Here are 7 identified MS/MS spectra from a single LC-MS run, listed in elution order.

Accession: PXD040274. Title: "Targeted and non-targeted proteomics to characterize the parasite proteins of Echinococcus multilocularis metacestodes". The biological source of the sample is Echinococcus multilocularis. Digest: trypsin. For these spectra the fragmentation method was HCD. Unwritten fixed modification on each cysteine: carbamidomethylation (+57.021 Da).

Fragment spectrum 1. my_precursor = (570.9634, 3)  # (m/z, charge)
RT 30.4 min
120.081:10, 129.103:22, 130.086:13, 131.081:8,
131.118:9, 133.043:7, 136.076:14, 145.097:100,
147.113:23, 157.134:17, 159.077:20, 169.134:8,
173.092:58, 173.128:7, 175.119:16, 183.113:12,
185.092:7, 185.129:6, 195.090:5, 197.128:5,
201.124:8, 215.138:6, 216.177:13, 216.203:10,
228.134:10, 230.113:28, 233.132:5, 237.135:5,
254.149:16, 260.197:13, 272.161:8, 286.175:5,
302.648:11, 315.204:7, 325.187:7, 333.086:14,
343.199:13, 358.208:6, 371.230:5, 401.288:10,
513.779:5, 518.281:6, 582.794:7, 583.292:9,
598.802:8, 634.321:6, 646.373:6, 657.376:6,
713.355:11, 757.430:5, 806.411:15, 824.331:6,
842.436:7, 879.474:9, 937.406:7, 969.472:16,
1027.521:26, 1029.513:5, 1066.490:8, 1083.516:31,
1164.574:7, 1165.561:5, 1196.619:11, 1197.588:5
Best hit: TALSAAINYCKEELK (firm, 99%)
Chemical formula: C74H123N19O25S | Precursor mass error: +1.5 ppm | Backbone bonds with an ion: 11 of 14
Assignments:
120.081:10 = n/a, 129.103:22 = y1-H2O, 130.086:13 = y1-NH3, 131.081:8 = internal SA-CO,
131.118:9 = n/a, 133.043:7 = Imm-C(cam), 136.076:14 = Imm-Y, 145.097:100 = a2,
147.113:23 = y1, 157.134:17 = internal AL-CO, 159.077:20 = internal SA, 169.134:8 = n/a,
173.092:58 = b2, 173.128:7 = internal LS-CO, 175.119:16 = n/a, 183.113:12 = internal LS-H2O,
185.092:7 = n/a, 185.129:6 = internal AL, 195.090:5 = n/a, 197.128:5 = n/a,
201.124:8 = internal LS, 215.138:6 = n/a, 216.177:13 = n/a, 216.203:10 = n/a,
228.134:10 = internal IN, 230.113:28 = internal SAA, 233.132:5 = n/a, 237.135:5 = n/a,
254.149:16 = internal ALS-H2O, 260.197:13 = y2, 272.161:8 = internal ALS, 286.175:5 = b3,
302.648:11 = n/a, 315.204:7 = n/a, 325.187:7 = n/a, 333.086:14 = n/a,
343.199:13 = internal ALSA, 358.208:6 = n/a, 371.230:5 = y3-H2O, 401.288:10 = n/a,
513.779:5 = n/a, 518.281:6 = y4, 582.794:7 = n/a, 583.292:9 = n/a,
598.802:8 = y9^2, 634.321:6 = y10^2, 646.373:6 = y5, 657.376:6 = n/a,
713.355:11 = y12^2, 757.430:5 = n/a, 806.411:15 = y6, 824.331:6 = n/a,
842.436:7 = n/a, 879.474:9 = n/a, 937.406:7 = n/a, 969.472:16 = y7,
1027.521:26 = n/a, 1029.513:5 = n/a, 1066.490:8 = y8-NH3, 1083.516:31 = y8,
1164.574:7 = n/a, 1165.561:5 = n/a, 1196.619:11 = n/a, 1197.588:5 = n/a
Further peaks fit a co-eluting peptide: ICGDVHGQYYDLLR/3 at m/z 570.28, with y1 175.119, y3 401.288, y6 842.436, y8 1027.521, y9 1164.574

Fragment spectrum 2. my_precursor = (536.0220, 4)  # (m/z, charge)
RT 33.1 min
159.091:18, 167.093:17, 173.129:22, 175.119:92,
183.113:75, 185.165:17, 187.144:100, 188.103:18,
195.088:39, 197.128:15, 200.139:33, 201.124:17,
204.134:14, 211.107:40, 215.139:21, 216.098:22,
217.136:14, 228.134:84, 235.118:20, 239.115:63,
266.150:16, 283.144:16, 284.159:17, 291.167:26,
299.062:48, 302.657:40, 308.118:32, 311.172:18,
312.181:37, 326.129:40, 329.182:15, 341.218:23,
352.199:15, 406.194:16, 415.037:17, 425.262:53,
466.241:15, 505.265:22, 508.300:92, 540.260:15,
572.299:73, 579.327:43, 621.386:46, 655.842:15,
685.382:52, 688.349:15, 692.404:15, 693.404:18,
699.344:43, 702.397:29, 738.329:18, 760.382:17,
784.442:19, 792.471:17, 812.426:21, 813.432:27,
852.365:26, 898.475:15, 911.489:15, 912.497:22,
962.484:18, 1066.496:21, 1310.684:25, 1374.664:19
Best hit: LNTIGMHPSVENYLM[Oxidation]LHR (firm, 99%)
Chemical formula: C93H149N27O27S2 | Precursor mass error: +1.5 ppm | Backbone bonds with an ion: 8 of 17
Assignments:
159.091:18 = n/a, 167.093:17 = n/a, 173.129:22 = n/a, 175.119:92 = y1,
183.113:75 = n/a, 185.165:17 = n/a, 187.144:100 = n/a, 188.103:18 = n/a,
195.088:39 = n/a, 197.128:15 = n/a, 200.139:33 = a2, 201.124:17 = n/a,
204.134:14 = n/a, 211.107:40 = b2-NH3, 215.139:21 = n/a, 216.098:22 = n/a,
217.136:14 = n/a, 228.134:84 = b2, 235.118:20 = n/a, 239.115:63 = n/a,
266.150:16 = internal PSV-H2O, 283.144:16 = n/a, 284.159:17 = internal PSV, 291.167:26 = n/a,
299.062:48 = n/a, 302.657:40 = n/a, 308.118:32 = n/a, 311.172:18 = b3-H2O,
312.181:37 = y2, 326.129:40 = internal GMH, 329.182:15 = b3, 341.218:23 = n/a,
352.199:15 = n/a, 406.194:16 = n/a, 415.037:17 = n/a, 425.262:53 = y3,
466.241:15 = n/a, 505.265:22 = n/a, 508.300:92 = y4-CH4SO, 540.260:15 = n/a,
572.299:73 = y4, 579.327:43 = n/a, 621.386:46 = y5-CH4SO, 655.842:15 = n/a,
685.382:52 = y5, 688.349:15 = n/a, 692.404:15 = n/a, 693.404:18 = n/a,
699.344:43 = n/a, 702.397:29 = n/a, 738.329:18 = n/a, 760.382:17 = n/a,
784.442:19 = y6-CH4SO, 792.471:17 = n/a, 812.426:21 = n/a, 813.432:27 = n/a,
852.365:26 = n/a, 898.475:15 = n/a, 911.489:15 = n/a, 912.497:22 = n/a,
962.484:18 = y7, 1066.496:21 = n/a, 1310.684:25 = y11-CH4SO, 1374.664:19 = n/a
Further peaks fit a co-eluting peptide: THINLIVIGHVDSGK/3 at m/z 534.97, with y2 204.134, b2 239.115, y3 291.167, b3 352.199, y4 406.194, b4 466.241, y5 505.265, b5 579.327, y7 699.344, y8 812.426, y9 911.489

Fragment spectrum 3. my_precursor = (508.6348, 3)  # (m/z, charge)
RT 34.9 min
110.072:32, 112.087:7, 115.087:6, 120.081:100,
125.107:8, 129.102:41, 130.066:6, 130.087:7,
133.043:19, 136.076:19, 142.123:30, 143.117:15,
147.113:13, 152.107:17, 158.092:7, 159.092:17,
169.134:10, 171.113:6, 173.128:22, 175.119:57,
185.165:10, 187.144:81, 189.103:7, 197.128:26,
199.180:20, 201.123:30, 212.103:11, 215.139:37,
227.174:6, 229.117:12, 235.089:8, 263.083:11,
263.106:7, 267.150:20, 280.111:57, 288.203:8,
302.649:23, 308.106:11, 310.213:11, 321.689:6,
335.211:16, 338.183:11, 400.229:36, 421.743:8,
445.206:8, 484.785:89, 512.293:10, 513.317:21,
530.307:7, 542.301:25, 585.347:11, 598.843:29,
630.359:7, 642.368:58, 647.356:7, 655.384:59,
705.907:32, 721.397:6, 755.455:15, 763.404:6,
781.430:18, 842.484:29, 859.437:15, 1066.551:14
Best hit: LTLLDGIERPQLR (firm, 99%)
Chemical formula: C67H118N20O20 | Precursor mass error: -0.4 ppm | Backbone bonds with an ion: 9 of 12
Assignments:
110.072:32 = n/a, 112.087:7 = Imm-R-NH3, 115.087:6 = n/a, 120.081:100 = n/a,
125.107:8 = n/a, 129.102:41 = n/a, 130.066:6 = n/a, 130.087:7 = n/a,
133.043:19 = n/a, 136.076:19 = n/a, 142.123:30 = n/a, 143.117:15 = n/a,
147.113:13 = n/a, 152.107:17 = n/a, 158.092:7 = y1-NH3, 159.092:17 = n/a,
169.134:10 = n/a, 171.113:6 = n/a, 173.128:22 = n/a, 175.119:57 = y1,
185.165:10 = n/a, 187.144:81 = a2, 189.103:7 = n/a, 197.128:26 = b2-H2O,
199.180:20 = n/a, 201.123:30 = n/a, 212.103:11 = n/a, 215.139:37 = b2,
227.174:6 = n/a, 229.117:12 = n/a, 235.089:8 = n/a, 263.083:11 = n/a,
263.106:7 = n/a, 267.150:20 = n/a, 280.111:57 = n/a, 288.203:8 = y2,
302.649:23 = n/a, 308.106:11 = n/a, 310.213:11 = b3-H2O, 321.689:6 = n/a,
335.211:16 = y5^2, 338.183:11 = n/a, 400.229:36 = n/a, 421.743:8 = n/a,
445.206:8 = n/a, 484.785:89 = y8^2, 512.293:10 = n/a, 513.317:21 = y4,
530.307:7 = n/a, 542.301:25 = y9^2, 585.347:11 = n/a, 598.843:29 = y10^2,
630.359:7 = n/a, 642.368:58 = n/a, 647.356:7 = n/a, 655.384:59 = y11^2,
705.907:32 = y12^2, 721.397:6 = n/a, 755.455:15 = n/a, 763.404:6 = n/a,
781.430:18 = y6-NH3, 842.484:29 = n/a, 859.437:15 = n/a, 1066.551:14 = n/a
Further peaks fit a co-eluting peptide: CFFDISIGGKPAGR/3 at m/z 508.93, with b2 308.106, y4 400.229, y6 585.347, y7 642.368, y8 755.455, y9 842.484

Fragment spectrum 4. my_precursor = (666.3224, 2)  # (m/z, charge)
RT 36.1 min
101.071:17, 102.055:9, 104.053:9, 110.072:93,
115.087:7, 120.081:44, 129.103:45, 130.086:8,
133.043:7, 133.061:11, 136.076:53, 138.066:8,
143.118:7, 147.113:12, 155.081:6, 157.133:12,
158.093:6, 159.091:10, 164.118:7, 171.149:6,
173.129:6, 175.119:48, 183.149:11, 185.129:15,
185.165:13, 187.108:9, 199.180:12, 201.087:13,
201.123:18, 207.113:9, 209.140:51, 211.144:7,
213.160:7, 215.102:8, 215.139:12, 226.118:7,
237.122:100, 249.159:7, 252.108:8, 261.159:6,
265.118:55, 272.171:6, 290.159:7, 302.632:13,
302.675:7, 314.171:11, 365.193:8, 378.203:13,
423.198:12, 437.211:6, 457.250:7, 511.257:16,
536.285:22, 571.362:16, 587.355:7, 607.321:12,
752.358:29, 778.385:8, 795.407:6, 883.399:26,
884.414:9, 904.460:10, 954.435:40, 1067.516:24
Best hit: TYLAMSEVFDR (firm, 99%)
Chemical formula: C59H90N14O19S | Precursor mass error: +5.6 ppm | Backbone bonds with an ion: 7 of 10
Assignments:
101.071:17 = n/a, 102.055:9 = Imm-E, 104.053:9 = Imm-M, 110.072:93 = n/a,
115.087:7 = n/a, 120.081:44 = Imm-F, 129.103:45 = n/a, 130.086:8 = n/a,
133.043:7 = n/a, 133.061:11 = n/a, 136.076:53 = Imm-Y, 138.066:8 = n/a,
143.118:7 = n/a, 147.113:12 = n/a, 155.081:6 = n/a, 157.133:12 = internal LA-CO,
158.093:6 = y1-NH3, 159.091:10 = n/a, 164.118:7 = n/a, 171.149:6 = n/a,
173.129:6 = n/a, 175.119:48 = y1, 183.149:11 = n/a, 185.129:15 = internal LA,
185.165:13 = n/a, 187.108:9 = n/a, 199.180:12 = n/a, 201.087:13 = n/a,
201.123:18 = n/a, 207.113:9 = n/a, 209.140:51 = n/a, 211.144:7 = n/a,
213.160:7 = n/a, 215.102:8 = n/a, 215.139:12 = n/a, 226.118:7 = n/a,
237.122:100 = a2, 249.159:7 = n/a, 252.108:8 = n/a, 261.159:6 = n/a,
265.118:55 = b2, 272.171:6 = n/a, 290.159:7 = n/a, 302.632:13 = n/a,
302.675:7 = n/a, 314.171:11 = n/a, 365.193:8 = n/a, 378.203:13 = b3,
423.198:12 = n/a, 437.211:6 = y3, 457.250:7 = n/a, 511.257:16 = n/a,
536.285:22 = y4, 571.362:16 = n/a, 587.355:7 = n/a, 607.321:12 = n/a,
752.358:29 = y6, 778.385:8 = n/a, 795.407:6 = n/a, 883.399:26 = y7,
884.414:9 = n/a, 904.460:10 = n/a, 954.435:40 = y8, 1067.516:24 = y9

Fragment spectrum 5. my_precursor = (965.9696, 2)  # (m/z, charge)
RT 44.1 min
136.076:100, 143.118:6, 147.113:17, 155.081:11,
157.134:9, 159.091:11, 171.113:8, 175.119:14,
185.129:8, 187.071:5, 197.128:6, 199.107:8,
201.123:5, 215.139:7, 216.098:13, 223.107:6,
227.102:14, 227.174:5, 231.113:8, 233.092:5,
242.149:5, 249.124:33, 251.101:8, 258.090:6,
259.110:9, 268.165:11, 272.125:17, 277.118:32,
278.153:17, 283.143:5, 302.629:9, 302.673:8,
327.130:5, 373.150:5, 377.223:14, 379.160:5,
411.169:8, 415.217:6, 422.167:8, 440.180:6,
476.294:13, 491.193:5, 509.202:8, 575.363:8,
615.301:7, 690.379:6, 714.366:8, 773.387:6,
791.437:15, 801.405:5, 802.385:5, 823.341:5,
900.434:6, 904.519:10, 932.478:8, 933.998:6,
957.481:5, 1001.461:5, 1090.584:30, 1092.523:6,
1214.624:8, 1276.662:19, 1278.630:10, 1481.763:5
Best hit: EFYSQWGEITDVVVMK (firm, 99%)
Chemical formula: C89H131N19O27S | Precursor mass error: +3.3 ppm | Backbone bonds with an ion: 12 of 15
Assignments:
136.076:100 = Imm-Y, 143.118:6 = n/a, 147.113:17 = y1, 155.081:11 = n/a,
157.134:9 = n/a, 159.091:11 = Imm-W, 171.113:8 = n/a, 175.119:14 = n/a,
185.129:8 = n/a, 187.071:5 = internal GE, 197.128:6 = internal IT-H2O, 199.107:8 = n/a,
201.123:5 = n/a, 215.139:7 = internal IT, 216.098:13 = internal SQ, 223.107:6 = internal YS-CO,
227.102:14 = n/a, 227.174:5 = n/a, 231.113:8 = n/a, 233.092:5 = internal YS-H2O,
242.149:5 = n/a, 249.124:33 = a2, 251.101:8 = internal YS, 258.090:6 = n/a,
259.110:9 = b2-H2O, 268.165:11 = n/a, 272.125:17 = n/a, 277.118:32 = b2,
278.153:17 = y2, 283.143:5 = n/a, 302.629:9 = n/a, 302.673:8 = n/a,
327.130:5 = n/a, 373.150:5 = internal WGE, 377.223:14 = y3, 379.160:5 = internal YSQ,
411.169:8 = n/a, 415.217:6 = internal TDVV, 422.167:8 = b3-H2O, 440.180:6 = b3,
476.294:13 = y4, 491.193:5 = n/a, 509.202:8 = b4-H2O, 575.363:8 = y5,
615.301:7 = n/a, 690.379:6 = y6, 714.366:8 = n/a, 773.387:6 = n/a,
791.437:15 = y7, 801.405:5 = n/a, 802.385:5 = n/a, 823.341:5 = b6-H2O,
900.434:6 = n/a, 904.519:10 = y8, 932.478:8 = n/a, 933.998:6 = n/a,
957.481:5 = n/a, 1001.461:5 = n/a, 1090.584:30 = y10, 1092.523:6 = n/a,
1214.624:8 = n/a, 1276.662:19 = y11, 1278.630:10 = n/a, 1481.763:5 = n/a

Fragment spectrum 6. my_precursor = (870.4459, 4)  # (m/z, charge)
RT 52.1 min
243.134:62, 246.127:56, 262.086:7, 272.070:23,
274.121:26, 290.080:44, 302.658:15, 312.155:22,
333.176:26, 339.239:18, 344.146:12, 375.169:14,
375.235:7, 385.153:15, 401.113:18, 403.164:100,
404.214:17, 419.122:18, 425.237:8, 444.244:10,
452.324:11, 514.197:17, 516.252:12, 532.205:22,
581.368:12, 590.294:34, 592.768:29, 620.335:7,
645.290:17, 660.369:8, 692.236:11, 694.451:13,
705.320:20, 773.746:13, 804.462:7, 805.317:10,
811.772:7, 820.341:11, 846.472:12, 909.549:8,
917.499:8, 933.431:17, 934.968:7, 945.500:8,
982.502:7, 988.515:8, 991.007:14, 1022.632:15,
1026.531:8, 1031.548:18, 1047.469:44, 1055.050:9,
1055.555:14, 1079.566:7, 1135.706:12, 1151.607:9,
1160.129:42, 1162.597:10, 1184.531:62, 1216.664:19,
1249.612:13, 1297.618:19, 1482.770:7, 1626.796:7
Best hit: LECLECEILPLKLEITNLIHNLDDWAGEK (firm, 99%)
Chemical formula: C154H248N38O49S2 | Precursor mass error: +0.6 ppm | Backbone bonds with an ion: 17 of 28
Assignments:
243.134:62 = b2, 246.127:56 = internal CL-CO, 262.086:7 = internal EC-CO, 272.070:23 = internal EC-H2O,
274.121:26 = internal CL, 290.080:44 = internal EC, 302.658:15 = n/a, 312.155:22 = n/a,
333.176:26 = y3, 339.239:18 = internal PLK, 344.146:12 = n/a, 375.169:14 = a3,
375.235:7 = n/a, 385.153:15 = b3-H2O, 401.113:18 = internal ECE-H2O, 403.164:100 = b3,
404.214:17 = y4, 419.122:18 = internal ECE, 425.237:8 = n/a, 444.244:10 = n/a,
452.324:11 = internal LPLK, 514.197:17 = n/a, 516.252:12 = b4, 532.205:22 = internal ECLE,
581.368:12 = internal PLKLE, 590.294:34 = y5, 592.768:29 = y10^2, 620.335:7 = n/a,
645.290:17 = b5, 660.369:8 = n/a, 692.236:11 = n/a, 694.451:13 = internal PLKLEI,
705.320:20 = y6, 773.746:13 = y20^3, 804.462:7 = n/a, 805.317:10 = b6,
811.772:7 = n/a, 820.341:11 = y7, 846.472:12 = n/a, 909.549:8 = n/a,
917.499:8 = n/a, 933.431:17 = y8, 934.968:7 = n/a, 945.500:8 = y24^3,
982.502:7 = y17-NH3^2, 988.515:8 = y25^3, 991.007:14 = y17^2, 1022.632:15 = n/a,
1026.531:8 = b17-NH3^2, 1031.548:18 = n/a, 1047.469:44 = n/a, 1055.050:9 = y18^2,
1055.555:14 = y18^2 isotope, 1079.566:7 = y27^3, 1135.706:12 = n/a, 1151.607:9 = y20-NH3^2,
1160.129:42 = y20^2, 1162.597:10 = n/a, 1184.531:62 = y10, 1216.664:19 = b20^2,
1249.612:13 = n/a, 1297.618:19 = y11, 1482.770:7 = n/a, 1626.796:7 = n/a
Further peaks fit a co-eluting peptide: DDLFSMNASVVADLSR/2 at m/z 870.42, with b3 344.146, y3 375.235, y6 660.369, y8 846.472, y9 917.499, y10 1031.548, y12 1249.612

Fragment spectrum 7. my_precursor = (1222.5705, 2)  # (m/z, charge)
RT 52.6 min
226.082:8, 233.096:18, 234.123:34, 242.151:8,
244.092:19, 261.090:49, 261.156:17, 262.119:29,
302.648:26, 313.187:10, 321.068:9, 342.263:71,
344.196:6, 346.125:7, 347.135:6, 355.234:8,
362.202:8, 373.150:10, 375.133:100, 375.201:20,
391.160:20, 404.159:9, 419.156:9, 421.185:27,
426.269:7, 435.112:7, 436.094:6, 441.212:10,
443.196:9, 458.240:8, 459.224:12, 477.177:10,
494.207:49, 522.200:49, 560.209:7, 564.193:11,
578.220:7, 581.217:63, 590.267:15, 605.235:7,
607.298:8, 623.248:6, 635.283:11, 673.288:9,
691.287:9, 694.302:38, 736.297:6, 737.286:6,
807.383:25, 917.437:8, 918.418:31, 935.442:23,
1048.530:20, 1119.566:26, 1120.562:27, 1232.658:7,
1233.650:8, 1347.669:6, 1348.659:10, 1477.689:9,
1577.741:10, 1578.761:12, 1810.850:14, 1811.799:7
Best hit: MENFITMTEDIAIQLLCCNK (firm, 99%)
Chemical formula: C103H170N26O34S4 | Precursor mass error: +0.4 ppm | Backbone bonds with an ion: 15 of 19
Assignments:
226.082:8 = internal EN-H2O, 233.096:18 = a2, 234.123:34 = internal NF-CO, 242.151:8 = internal IQ,
244.092:19 = internal EN, 261.090:49 = b2, 261.156:17 = y2, 262.119:29 = internal NF,
302.648:26 = n/a, 313.187:10 = internal AIQ, 321.068:9 = internal CC, 342.263:71 = n/a,
344.196:6 = n/a, 346.125:7 = internal TED, 347.135:6 = a3, 355.234:8 = internal IQL,
362.202:8 = n/a, 373.150:10 = internal ENF-H2O, 375.133:100 = b3, 375.201:20 = internal NFI,
391.160:20 = internal ENF, 404.159:9 = y3-NH3, 419.156:9 = n/a, 421.185:27 = y3,
426.269:7 = internal IAIQ, 435.112:7 = internal CCN, 436.094:6 = n/a, 441.212:10 = n/a,
443.196:9 = n/a, 458.240:8 = n/a, 459.224:12 = n/a, 477.177:10 = n/a,
494.207:49 = a4, 522.200:49 = b4, 560.209:7 = n/a, 564.193:11 = y4-NH3,
578.220:7 = n/a, 581.217:63 = y4, 590.267:15 = n/a, 605.235:7 = n/a,
607.298:8 = n/a, 623.248:6 = n/a, 635.283:11 = b5, 673.288:9 = n/a,
691.287:9 = n/a, 694.302:38 = y5, 736.297:6 = n/a, 737.286:6 = n/a,
807.383:25 = y6, 917.437:8 = n/a, 918.418:31 = y7-NH3, 935.442:23 = y7,
1048.530:20 = y8, 1119.566:26 = y9, 1120.562:27 = y9 isotope, 1232.658:7 = y10,
1233.650:8 = n/a, 1347.669:6 = y11, 1348.659:10 = n/a, 1477.689:9 = n/a,
1577.741:10 = y13, 1578.761:12 = n/a, 1810.850:14 = n/a, 1811.799:7 = n/a